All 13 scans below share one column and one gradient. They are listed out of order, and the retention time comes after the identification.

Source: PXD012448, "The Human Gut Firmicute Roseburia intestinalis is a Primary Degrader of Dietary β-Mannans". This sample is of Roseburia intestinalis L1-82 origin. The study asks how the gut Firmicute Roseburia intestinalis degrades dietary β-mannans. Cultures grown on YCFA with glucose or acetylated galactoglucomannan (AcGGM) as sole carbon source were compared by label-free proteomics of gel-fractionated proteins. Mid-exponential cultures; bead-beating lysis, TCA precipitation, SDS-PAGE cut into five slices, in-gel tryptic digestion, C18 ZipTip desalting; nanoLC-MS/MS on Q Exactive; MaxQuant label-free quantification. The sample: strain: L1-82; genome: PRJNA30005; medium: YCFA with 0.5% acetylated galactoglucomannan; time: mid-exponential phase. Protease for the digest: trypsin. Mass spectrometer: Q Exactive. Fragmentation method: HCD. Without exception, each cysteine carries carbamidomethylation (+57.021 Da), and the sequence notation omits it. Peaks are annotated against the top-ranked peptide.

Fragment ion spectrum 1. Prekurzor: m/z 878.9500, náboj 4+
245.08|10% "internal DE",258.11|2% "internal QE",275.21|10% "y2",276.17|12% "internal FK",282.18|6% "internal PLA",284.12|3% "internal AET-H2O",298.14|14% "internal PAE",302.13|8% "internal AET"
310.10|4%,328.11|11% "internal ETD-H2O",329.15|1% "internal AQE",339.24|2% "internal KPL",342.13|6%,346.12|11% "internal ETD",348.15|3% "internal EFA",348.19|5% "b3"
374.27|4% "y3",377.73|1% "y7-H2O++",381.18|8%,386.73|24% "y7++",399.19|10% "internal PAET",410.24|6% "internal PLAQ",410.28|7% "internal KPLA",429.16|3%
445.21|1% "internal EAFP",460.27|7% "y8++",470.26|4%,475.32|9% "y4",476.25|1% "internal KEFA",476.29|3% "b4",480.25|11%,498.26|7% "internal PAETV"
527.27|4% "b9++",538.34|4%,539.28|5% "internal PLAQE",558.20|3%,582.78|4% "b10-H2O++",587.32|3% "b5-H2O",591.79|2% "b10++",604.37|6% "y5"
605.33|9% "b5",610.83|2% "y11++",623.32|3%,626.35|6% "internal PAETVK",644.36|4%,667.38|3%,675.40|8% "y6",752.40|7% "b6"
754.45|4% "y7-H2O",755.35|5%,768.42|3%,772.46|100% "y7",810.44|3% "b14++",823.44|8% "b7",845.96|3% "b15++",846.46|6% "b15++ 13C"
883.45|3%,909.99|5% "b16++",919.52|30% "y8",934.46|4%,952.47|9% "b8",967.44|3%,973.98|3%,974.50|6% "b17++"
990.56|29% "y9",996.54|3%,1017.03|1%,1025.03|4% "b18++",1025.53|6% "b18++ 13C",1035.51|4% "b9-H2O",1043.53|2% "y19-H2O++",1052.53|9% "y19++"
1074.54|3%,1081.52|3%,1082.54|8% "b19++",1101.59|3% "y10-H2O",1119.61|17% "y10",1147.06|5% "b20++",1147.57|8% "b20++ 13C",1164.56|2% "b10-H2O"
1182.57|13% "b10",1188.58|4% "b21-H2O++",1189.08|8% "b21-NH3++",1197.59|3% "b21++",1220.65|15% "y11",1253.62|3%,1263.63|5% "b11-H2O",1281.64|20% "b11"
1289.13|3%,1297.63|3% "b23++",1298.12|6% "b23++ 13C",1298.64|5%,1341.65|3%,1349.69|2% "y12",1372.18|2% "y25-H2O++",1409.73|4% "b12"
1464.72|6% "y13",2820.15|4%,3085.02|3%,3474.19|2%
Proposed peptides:
- SLFKEFAETEVKPLAQETDETEAFPAETVKK - 0.99
Eluted at 36.8 min

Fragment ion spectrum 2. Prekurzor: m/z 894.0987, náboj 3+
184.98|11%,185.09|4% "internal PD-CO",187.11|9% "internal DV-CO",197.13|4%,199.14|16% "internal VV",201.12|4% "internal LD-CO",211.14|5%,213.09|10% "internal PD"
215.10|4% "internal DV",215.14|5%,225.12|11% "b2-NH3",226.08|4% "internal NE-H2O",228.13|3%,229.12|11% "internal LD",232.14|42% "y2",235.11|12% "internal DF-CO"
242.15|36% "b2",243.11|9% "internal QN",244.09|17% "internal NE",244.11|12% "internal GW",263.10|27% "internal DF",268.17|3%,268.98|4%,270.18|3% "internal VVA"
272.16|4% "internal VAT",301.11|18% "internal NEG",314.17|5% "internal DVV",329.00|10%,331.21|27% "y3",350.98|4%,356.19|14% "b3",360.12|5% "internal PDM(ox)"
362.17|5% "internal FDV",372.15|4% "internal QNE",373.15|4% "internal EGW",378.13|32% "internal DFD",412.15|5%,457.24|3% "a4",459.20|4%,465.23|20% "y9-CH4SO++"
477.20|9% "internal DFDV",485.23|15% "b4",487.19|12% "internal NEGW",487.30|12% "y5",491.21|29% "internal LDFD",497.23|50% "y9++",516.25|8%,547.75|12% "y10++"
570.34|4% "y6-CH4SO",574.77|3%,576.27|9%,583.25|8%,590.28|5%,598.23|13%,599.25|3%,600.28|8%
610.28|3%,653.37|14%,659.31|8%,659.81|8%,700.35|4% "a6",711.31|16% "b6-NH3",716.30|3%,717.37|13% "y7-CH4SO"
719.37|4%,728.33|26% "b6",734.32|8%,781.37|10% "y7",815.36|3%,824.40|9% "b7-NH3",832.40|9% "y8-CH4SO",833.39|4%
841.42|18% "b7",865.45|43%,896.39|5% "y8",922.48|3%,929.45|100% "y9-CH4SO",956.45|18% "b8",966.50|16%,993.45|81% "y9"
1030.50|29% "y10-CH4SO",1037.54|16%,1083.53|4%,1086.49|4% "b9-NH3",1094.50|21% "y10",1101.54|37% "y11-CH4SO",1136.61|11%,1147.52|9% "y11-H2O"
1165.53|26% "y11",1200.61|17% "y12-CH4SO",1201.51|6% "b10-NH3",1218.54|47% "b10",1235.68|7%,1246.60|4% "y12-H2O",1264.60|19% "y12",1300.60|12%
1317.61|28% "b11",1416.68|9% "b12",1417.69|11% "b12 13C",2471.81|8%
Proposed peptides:
- IQNEGWLDFDVVVATPDM(ox)M(ox)GVVGR - 0.99
Eluted at 58.4 min

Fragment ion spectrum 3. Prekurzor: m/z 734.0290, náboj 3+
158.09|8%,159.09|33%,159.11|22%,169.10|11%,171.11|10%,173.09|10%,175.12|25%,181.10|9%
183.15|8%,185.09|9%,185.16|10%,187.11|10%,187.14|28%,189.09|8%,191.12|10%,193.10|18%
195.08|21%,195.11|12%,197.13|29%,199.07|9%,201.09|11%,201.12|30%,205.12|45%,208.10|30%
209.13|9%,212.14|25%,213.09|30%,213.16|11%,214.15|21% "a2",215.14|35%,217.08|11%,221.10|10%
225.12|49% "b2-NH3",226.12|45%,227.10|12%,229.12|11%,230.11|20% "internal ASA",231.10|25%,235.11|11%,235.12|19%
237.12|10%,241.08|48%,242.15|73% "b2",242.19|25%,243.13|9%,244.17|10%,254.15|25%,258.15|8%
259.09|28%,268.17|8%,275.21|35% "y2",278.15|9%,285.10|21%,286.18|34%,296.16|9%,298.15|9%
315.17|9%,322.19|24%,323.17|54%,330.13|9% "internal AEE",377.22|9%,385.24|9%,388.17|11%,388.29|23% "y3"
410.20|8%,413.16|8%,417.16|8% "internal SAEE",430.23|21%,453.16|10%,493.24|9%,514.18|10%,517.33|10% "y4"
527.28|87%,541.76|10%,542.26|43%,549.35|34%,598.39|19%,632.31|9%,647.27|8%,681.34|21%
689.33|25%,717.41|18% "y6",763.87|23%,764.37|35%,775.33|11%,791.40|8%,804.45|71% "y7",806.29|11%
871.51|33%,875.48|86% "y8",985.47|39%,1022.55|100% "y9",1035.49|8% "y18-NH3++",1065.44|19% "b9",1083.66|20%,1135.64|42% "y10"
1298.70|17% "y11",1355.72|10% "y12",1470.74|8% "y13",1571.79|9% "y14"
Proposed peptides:
- LQEEETDGYLFASAEEIKK - 0.99
Eluted at 32.3 min

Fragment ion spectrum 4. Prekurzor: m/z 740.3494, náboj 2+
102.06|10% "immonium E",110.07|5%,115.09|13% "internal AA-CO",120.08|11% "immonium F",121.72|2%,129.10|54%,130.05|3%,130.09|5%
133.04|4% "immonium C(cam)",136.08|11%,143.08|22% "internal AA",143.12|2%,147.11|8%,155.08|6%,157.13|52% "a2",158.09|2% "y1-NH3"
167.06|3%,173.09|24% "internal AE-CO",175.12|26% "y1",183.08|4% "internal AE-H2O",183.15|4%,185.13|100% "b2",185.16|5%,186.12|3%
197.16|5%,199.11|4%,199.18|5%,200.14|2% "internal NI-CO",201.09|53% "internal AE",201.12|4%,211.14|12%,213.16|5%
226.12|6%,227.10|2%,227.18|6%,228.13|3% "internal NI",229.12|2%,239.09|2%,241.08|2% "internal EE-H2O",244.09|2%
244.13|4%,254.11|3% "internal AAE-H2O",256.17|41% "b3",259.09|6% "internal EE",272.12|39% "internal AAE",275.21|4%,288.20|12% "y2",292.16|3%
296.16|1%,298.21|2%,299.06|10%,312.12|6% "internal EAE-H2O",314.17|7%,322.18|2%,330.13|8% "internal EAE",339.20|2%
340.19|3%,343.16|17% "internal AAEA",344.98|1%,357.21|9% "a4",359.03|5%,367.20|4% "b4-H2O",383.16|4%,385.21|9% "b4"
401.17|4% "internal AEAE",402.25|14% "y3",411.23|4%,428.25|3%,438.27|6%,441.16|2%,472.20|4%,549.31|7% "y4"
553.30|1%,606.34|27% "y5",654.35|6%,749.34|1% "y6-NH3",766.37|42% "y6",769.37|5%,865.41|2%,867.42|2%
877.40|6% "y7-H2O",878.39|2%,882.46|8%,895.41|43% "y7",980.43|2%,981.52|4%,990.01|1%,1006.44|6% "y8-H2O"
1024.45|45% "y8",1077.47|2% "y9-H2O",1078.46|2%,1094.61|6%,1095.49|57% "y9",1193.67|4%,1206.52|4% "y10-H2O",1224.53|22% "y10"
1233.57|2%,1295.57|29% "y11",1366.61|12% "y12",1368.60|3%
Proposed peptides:
- IAAEAEECGFNIR - 0.99
Eluted at 25.5 min

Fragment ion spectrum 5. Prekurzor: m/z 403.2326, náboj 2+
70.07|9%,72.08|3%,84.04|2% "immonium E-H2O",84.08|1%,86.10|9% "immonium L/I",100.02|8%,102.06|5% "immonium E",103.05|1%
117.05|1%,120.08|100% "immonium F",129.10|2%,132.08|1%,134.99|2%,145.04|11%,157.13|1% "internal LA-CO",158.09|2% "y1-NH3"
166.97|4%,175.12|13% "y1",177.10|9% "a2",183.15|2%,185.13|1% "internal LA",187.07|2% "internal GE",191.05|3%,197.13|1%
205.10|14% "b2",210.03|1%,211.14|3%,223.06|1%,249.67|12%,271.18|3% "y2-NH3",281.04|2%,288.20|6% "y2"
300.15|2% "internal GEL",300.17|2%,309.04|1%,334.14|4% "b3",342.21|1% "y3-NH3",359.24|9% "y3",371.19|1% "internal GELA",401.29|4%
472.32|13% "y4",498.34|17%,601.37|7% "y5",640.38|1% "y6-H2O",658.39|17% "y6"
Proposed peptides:
- FGELAIR - 0.99
Eluted at 25.1 min

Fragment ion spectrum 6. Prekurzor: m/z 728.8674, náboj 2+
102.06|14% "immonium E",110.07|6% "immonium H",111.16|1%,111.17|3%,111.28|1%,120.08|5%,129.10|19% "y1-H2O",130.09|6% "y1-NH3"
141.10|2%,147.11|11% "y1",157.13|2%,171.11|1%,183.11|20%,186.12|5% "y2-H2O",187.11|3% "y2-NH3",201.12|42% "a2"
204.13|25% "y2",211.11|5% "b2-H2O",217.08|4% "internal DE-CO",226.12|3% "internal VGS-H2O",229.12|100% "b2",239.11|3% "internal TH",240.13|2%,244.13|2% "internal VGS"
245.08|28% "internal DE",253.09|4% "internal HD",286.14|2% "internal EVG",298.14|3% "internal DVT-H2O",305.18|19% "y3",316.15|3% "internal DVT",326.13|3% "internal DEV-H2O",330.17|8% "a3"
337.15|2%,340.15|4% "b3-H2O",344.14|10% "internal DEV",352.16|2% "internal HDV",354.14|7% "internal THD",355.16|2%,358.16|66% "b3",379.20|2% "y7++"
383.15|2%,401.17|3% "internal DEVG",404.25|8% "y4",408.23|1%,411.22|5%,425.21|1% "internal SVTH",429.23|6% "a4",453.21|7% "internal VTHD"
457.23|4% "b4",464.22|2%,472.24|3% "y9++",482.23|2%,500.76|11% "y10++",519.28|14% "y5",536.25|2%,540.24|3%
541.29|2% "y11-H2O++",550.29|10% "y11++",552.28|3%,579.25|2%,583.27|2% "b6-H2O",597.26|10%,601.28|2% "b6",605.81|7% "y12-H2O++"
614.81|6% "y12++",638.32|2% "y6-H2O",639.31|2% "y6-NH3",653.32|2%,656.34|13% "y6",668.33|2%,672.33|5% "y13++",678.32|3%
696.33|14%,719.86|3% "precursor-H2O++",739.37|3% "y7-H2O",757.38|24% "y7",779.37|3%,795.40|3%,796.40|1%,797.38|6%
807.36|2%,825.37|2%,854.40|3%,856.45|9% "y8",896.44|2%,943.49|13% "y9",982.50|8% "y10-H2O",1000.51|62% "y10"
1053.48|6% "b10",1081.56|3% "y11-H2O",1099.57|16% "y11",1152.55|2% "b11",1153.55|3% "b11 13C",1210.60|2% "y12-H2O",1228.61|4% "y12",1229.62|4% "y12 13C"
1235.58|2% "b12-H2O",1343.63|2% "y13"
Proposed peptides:
- LDEVGSVTHDVTGK - 0.99
Eluted at 19.3 min

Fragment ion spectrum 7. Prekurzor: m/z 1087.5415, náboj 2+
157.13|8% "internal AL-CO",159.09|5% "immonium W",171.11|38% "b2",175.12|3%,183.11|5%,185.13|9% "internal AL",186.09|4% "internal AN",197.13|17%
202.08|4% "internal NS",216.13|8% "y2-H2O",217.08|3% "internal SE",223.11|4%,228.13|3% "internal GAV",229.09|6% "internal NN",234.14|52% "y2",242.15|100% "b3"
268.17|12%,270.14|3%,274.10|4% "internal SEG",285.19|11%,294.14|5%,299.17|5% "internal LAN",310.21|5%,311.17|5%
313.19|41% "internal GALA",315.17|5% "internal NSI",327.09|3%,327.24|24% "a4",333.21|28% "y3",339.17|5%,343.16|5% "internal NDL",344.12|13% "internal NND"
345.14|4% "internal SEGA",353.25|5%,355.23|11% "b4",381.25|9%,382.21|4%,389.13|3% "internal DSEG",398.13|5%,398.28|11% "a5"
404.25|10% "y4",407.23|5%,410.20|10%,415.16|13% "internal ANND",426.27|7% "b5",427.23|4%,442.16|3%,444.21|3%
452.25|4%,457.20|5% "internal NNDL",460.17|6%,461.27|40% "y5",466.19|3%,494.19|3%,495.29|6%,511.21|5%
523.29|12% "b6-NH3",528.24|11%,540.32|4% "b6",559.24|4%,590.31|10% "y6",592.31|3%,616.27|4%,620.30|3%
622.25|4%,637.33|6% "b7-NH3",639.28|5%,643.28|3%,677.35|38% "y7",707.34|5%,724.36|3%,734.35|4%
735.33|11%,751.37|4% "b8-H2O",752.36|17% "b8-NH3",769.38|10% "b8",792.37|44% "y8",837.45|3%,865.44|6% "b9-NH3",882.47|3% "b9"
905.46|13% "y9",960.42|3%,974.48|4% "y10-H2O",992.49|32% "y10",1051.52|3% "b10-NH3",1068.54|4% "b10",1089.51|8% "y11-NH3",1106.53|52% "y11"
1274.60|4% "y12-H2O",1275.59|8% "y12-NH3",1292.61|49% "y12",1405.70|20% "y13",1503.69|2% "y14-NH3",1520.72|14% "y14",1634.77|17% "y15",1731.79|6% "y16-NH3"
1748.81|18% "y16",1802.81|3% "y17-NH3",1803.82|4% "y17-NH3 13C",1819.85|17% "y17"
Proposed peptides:
- LGALANNDLWNSIDSEGAVSK - 0.99
Eluted at 45.3 min

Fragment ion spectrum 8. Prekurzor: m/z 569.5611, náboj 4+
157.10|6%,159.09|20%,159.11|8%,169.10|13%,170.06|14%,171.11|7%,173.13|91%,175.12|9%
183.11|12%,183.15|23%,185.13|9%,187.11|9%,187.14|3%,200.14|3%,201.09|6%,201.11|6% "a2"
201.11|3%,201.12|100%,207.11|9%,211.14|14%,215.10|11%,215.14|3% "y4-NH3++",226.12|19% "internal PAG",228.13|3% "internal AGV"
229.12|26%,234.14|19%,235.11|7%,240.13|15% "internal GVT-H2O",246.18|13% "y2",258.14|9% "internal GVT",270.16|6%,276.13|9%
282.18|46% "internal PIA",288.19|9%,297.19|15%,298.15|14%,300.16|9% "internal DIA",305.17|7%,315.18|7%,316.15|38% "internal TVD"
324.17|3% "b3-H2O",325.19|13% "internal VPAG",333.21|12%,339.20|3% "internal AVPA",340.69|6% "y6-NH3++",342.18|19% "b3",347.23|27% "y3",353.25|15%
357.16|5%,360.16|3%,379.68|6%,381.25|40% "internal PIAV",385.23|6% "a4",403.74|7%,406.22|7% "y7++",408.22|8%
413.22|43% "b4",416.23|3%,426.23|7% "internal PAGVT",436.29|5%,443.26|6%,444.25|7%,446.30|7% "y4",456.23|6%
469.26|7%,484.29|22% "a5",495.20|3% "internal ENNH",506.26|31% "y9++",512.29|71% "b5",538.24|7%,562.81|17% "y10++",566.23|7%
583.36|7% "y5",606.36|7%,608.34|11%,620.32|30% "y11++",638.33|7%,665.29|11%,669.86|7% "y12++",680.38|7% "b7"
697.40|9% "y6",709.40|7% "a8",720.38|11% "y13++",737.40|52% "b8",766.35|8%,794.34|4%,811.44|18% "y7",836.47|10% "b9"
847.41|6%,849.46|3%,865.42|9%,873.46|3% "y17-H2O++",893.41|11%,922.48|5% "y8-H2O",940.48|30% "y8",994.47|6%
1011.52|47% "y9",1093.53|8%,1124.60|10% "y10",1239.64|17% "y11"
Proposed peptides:
- MPIAVPAGVTVDIAENNHVTVK - 0.99
Eluted at 39.2 min

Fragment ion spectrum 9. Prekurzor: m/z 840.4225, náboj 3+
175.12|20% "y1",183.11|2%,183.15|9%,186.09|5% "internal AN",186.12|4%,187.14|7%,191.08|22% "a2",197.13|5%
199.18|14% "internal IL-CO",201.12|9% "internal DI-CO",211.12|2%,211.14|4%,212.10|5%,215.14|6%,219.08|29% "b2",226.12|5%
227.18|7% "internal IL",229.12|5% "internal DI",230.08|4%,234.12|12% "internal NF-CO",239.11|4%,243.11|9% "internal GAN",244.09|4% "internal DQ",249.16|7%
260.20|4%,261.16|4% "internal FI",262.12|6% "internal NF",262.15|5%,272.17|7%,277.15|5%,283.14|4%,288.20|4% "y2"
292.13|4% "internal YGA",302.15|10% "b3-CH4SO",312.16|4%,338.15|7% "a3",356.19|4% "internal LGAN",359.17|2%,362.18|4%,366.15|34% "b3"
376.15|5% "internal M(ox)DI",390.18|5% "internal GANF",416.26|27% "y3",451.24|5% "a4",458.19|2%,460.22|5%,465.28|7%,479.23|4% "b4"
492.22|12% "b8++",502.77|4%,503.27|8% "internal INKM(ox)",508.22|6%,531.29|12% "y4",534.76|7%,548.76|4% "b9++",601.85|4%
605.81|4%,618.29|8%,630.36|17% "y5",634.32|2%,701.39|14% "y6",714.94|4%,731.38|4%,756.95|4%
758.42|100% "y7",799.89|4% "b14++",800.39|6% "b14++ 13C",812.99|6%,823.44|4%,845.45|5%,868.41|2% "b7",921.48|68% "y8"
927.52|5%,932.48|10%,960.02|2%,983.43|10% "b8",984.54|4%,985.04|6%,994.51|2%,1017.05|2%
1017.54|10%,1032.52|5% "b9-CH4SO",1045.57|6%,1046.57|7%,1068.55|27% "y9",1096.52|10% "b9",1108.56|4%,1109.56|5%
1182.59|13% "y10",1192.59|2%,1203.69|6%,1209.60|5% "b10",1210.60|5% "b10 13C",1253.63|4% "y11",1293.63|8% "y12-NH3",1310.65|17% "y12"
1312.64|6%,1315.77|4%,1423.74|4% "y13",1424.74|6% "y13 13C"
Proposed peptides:
- M(ox)AFINKM(ox)DILGANFYGAVDQIR - 0.99
Eluted at 44.3 min

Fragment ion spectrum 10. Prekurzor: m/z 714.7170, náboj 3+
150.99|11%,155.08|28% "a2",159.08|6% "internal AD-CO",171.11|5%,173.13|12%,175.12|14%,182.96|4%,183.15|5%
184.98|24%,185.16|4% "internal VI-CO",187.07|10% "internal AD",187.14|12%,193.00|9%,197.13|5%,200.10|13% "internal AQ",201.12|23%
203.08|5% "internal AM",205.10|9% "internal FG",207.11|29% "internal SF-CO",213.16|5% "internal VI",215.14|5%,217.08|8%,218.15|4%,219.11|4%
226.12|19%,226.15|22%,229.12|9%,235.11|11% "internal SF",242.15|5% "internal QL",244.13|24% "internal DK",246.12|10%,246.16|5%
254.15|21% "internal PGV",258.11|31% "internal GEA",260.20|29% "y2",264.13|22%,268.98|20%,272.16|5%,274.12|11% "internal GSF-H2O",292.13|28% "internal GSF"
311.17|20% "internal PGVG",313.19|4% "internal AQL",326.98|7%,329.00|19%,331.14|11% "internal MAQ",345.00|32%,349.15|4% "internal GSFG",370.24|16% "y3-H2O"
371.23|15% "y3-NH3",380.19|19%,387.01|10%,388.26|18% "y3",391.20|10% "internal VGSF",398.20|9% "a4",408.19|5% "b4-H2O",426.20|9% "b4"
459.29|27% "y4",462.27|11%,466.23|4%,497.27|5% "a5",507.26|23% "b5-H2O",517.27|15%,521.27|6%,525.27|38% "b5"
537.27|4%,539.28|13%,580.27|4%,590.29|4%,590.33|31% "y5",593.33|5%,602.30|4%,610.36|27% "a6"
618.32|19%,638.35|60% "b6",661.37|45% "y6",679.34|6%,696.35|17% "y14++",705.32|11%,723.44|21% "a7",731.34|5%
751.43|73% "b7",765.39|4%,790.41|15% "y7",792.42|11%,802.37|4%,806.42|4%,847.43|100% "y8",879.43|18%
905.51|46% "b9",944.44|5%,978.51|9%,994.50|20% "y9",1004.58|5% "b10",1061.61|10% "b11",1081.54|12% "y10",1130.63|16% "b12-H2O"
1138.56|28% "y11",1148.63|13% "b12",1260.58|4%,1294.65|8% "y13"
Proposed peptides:
- (pyro)-QADKVILPGVGSFGEAMAQLK - 0.99
Eluted at 57.3 min

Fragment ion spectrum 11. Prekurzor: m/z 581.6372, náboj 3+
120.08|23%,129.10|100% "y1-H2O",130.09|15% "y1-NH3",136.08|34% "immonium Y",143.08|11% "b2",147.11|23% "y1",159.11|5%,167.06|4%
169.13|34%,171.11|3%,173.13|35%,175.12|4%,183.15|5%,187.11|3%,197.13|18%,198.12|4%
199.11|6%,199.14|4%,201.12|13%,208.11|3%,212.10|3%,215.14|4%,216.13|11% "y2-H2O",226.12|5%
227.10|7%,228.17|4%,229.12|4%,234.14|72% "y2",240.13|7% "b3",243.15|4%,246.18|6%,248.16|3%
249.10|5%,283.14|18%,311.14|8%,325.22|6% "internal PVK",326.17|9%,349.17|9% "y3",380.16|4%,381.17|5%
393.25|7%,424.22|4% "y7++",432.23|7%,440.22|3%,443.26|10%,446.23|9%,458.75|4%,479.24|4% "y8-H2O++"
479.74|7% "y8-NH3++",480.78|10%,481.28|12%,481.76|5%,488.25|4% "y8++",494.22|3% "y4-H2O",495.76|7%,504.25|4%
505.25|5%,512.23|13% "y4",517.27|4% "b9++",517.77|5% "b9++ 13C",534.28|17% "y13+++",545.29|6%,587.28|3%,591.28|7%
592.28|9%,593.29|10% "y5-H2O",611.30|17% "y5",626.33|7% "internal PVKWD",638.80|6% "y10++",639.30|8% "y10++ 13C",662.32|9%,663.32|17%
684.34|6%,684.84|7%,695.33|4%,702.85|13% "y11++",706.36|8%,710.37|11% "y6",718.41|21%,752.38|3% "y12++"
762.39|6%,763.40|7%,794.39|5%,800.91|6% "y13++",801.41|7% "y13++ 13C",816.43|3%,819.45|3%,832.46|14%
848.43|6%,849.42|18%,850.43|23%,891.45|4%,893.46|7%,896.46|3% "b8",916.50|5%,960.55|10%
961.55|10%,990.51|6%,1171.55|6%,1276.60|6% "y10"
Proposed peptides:
- AAPVKWDQHVVYDSK - 0.99
Eluted at 18.0 min

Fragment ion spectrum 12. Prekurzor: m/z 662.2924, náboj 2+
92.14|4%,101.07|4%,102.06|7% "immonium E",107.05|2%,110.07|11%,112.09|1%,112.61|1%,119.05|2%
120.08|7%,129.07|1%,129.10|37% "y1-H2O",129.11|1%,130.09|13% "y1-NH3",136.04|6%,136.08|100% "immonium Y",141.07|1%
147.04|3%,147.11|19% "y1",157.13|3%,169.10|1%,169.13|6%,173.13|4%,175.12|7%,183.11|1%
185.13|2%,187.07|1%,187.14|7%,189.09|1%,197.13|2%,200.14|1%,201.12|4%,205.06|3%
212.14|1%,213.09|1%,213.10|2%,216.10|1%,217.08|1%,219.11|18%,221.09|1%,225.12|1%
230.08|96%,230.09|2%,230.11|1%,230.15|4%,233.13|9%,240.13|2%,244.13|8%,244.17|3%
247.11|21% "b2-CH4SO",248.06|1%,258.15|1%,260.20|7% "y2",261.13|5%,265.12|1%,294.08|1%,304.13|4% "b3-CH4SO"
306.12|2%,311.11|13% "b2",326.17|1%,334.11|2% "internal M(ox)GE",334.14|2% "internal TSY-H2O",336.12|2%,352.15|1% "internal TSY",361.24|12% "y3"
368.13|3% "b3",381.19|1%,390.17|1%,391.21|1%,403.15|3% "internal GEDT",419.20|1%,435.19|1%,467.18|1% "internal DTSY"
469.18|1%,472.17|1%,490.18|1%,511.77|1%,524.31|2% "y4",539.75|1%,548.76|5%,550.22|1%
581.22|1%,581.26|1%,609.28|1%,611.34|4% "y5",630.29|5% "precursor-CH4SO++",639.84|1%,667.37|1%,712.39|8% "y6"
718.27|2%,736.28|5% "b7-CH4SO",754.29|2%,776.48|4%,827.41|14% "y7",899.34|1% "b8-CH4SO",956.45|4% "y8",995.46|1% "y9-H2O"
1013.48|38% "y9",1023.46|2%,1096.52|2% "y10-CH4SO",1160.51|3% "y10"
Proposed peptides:
- YM(ox)GEDTSYTIK - 0.99
Eluted at 17.1 min

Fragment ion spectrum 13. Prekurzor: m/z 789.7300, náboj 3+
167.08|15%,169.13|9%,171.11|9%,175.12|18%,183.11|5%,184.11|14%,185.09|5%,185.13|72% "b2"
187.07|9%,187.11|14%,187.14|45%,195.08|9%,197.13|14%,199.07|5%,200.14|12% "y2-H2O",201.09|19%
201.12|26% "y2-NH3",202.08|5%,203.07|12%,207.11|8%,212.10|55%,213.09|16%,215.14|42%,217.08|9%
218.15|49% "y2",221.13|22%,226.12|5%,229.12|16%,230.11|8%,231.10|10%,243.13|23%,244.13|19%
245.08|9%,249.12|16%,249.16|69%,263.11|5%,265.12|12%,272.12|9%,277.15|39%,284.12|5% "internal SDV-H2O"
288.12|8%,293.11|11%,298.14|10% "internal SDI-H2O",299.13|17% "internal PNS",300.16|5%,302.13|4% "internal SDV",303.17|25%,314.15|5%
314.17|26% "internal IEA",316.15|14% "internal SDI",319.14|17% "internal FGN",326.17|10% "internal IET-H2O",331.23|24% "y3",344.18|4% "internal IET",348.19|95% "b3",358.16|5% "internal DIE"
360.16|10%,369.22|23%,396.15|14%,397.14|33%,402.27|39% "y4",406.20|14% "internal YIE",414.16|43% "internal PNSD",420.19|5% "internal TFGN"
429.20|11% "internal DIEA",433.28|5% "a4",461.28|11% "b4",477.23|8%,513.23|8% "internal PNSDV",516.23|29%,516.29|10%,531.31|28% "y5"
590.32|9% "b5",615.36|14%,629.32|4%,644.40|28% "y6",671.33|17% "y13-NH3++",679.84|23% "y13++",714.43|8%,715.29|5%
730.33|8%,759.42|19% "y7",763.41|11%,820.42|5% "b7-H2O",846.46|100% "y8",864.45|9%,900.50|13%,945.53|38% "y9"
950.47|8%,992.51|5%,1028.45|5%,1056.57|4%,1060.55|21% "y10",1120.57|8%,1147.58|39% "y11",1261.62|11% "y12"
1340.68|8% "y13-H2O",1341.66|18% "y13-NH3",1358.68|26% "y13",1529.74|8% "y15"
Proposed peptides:
- ALYIETFGNPNSDVSDIEAIAK - 0.99
Eluted at 53.0 min